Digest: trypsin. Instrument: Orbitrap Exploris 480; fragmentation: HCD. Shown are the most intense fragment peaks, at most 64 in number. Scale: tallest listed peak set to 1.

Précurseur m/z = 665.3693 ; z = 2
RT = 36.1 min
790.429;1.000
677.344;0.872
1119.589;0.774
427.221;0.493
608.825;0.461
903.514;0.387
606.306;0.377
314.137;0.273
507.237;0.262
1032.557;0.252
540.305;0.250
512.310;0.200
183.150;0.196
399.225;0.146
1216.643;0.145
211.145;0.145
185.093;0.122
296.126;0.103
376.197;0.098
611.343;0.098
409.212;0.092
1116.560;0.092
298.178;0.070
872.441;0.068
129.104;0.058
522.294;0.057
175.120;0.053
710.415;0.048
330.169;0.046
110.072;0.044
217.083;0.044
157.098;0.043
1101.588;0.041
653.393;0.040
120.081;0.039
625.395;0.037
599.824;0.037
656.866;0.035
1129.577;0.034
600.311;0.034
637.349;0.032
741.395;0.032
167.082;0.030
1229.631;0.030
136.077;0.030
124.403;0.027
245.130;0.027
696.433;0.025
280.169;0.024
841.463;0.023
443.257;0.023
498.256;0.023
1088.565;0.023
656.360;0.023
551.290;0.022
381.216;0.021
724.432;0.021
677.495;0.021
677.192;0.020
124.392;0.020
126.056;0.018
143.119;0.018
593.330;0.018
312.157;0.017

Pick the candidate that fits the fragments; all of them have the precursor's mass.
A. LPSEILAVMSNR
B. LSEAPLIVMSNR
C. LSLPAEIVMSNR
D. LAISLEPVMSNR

The answer is LPSEILAVMSNR, option A.

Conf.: almost certain
Annotation:
  157.098 PS-CO internal
  167.082 PS-H2O internal
  175.120 y1
  183.150 a2
  185.093 PS internal
  211.145 b2
  217.083 SE internal
  280.169 b3-H2O
  296.126 PSE-H2O internal
  298.178 b3
  314.137 PSE internal
  330.169 y6-H2O 2+
  376.197 y3
  399.225 a4
  409.212 b4-H2O
  427.221 b4
  443.257 y8-H2O 2+
  507.237 y4
  512.310 a5
  522.294 b5-H2O
  540.305 b5
  551.290 y10-H2O 2+
  599.824 y11-H2O 2+
  600.311 y11-NH3 2+
  606.306 y5
  608.825 y11 2+
  611.343 PSEILA internal
  625.395 a6
  653.393 b6
  656.360 p-H2O 2+
  656.866 p-H2O 2+ iso1
  677.344 y6
  696.433 a7
  724.432 b7
  790.429 y7
  903.514 y8
  1032.557 y9
  1101.588 y10-H2O
  1119.589 y10
  1216.643 y11